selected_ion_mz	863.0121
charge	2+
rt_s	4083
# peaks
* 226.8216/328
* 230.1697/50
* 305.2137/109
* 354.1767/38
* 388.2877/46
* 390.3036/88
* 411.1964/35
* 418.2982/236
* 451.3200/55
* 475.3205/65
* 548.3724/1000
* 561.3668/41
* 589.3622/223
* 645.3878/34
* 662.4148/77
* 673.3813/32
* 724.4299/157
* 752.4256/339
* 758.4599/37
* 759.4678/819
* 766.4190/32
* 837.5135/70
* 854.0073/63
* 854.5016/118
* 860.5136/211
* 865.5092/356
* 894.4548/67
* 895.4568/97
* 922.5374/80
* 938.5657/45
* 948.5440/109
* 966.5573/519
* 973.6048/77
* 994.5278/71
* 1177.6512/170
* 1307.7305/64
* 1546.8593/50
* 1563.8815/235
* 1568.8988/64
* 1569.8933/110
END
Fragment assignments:
* 451.3200 = y1 +K[+304.2071]
* 548.3724 = y2 +P
* 662.4148 = y3 +N
* 759.4678 = y4 +P
* 860.5136 = y5 +T
* 973.6048 = y6 +L
* 1307.7305 = y9 +GNY
* 418.2982 = b1 +[+304.2071]-L
* 475.3205 = b2 +G
* 589.3622 = b3 +N
* 752.4256 = b4 +Y
* 865.5092 = b5 +L
* 966.5573 = b6 +T
* 1177.6512 = b8 +PN
* 645.3878 = y3-NH3
* 948.5440 = b6-H2O
* 390.3036 = a1
* 561.3668 = a3
* 724.4299 = a4
* 837.5135 = a5
* 938.5657 = a6
* 854.0073 = prec-H2O²⁺
* 854.5016 = prec-NH3²⁺
* 305.2137 = intact tag
Best candidate: [+304.2071]-LGNYLTPNPK[+304.2071] (confidence 99%)
Modified residues: a TMTpro tag on the N-terminus and a TMTpro tag on K10 | Elemental formula: C67[13C]14H131N15[15N]4O21 | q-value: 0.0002 | Protein's organism: Bdellovibrio bacteriovorus | Precursor neutral mass: 1724.010 Da | Residues whose order the peaks leave open: none

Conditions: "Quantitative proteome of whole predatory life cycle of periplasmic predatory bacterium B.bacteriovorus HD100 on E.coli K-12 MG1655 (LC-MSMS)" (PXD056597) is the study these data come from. In terms of species, the sample is from Bdellovibrio bacteriovorus HD100. Sample conditions: strain: HD100 and K-12 MG1655; material: cell pellet; genotype: wild type; medium: Ca/HEPES buffer. The digest was prepared with trypsin. Source instrument: Orbitrap Fusion Lumos.